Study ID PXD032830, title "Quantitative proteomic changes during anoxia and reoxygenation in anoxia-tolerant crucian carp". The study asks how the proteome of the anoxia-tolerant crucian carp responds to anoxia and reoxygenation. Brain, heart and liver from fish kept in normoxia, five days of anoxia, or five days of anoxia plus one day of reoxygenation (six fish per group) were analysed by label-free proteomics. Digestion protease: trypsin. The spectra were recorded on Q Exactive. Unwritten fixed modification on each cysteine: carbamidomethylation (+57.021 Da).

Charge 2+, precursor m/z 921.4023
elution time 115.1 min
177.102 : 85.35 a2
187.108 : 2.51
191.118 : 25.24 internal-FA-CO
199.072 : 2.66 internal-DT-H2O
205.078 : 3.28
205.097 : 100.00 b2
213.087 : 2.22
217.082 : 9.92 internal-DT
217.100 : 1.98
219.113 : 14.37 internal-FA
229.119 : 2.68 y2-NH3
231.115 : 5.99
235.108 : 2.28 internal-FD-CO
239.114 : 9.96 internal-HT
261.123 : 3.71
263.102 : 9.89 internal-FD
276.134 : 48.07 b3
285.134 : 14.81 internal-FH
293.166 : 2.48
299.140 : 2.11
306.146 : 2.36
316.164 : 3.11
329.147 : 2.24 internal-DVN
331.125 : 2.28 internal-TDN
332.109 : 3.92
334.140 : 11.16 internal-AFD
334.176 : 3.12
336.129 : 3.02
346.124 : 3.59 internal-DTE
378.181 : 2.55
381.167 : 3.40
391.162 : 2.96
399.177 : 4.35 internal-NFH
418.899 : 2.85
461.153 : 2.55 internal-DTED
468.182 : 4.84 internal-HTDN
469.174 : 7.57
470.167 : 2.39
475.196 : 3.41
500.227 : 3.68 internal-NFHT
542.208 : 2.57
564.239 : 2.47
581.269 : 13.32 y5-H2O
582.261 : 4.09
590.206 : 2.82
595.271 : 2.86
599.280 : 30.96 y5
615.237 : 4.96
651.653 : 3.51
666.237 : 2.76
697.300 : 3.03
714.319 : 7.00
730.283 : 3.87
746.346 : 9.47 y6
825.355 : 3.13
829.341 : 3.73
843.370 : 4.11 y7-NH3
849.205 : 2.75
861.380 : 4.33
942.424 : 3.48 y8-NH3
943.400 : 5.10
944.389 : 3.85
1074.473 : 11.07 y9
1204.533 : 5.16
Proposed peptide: GFAFDTEDVNFHTDNL (likely)
Neutral mass: 1840.790 Da